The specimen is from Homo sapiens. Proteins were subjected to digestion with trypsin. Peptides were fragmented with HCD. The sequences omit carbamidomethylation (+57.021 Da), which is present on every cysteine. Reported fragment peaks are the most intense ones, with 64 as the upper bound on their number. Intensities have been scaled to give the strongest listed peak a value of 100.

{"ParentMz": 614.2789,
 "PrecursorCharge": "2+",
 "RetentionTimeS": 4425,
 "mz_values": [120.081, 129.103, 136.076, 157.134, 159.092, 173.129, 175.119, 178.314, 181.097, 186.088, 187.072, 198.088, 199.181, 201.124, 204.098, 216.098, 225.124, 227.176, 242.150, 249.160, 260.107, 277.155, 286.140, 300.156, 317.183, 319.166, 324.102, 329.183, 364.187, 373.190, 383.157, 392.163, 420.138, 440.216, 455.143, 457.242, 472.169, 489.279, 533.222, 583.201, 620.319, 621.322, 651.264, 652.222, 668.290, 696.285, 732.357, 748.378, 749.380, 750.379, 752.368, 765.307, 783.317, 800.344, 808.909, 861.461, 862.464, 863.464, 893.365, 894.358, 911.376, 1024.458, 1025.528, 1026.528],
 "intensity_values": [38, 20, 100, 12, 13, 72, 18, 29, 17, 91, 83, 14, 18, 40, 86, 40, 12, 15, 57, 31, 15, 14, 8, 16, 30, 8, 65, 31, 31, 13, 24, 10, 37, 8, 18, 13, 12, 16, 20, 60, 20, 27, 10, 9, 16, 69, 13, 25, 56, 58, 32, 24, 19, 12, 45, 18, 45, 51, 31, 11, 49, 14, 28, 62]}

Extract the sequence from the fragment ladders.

The precursor sits at m/z 614.2789 with charge 2+, so the neutral mass is 1226.543 Da.

From the N-terminus, the b series, with one proton (1.007) as its origin:
b2 324.102: +323.095 = perhaps C(+57.02) + Y (order unknown)
b3 455.143: +131.041 = M
b4 583.201: +128.058 = Q
b5 696.285: +113.084 = L/I
b6 783.317: +87.032 = S
b7 911.376: +128.059 = Q
b8 1024.458: +113.082 = L/I
Delta (MH+ - H2O - last b): 185.08 = perhaps A + N, or G + Q (order unknown)

What the steps support is [323.095 Da]MQLSQL[185.08 Da]; they leave the rest open. Mass does not tell L from I, so L stands for either.

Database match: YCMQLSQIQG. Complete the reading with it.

- YC(cam): calculated 323.094, observed 323.095
- QG: calculated 185.080, observed 185.08
Its calculated mass is 1226.542 Da, and the precursor gives 1226.543.

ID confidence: 0.99
Fragment annotation: 136.076 = immonium Y | 186.088 = y2-H2O | 187.072 = y2-NH3 | 204.098 = y2 | 300.156 = y3-NH3 | 317.183 = y3 | 324.102 = b2 | 329.183 = internal QLS | 373.190 = internal MQL | 420.138 = internal CMQ | 455.143 = b3 | 457.242 = internal QLSQ | 533.222 = internal CMQL | 583.201 = b4 | 668.290 = a5 | 696.285 = b5 | 765.307 = b6-H2O | 783.317 = b6 | 893.365 = b7-H2O | 894.358 = b7-NH3 | 911.376 = b7 | 1024.458 = b8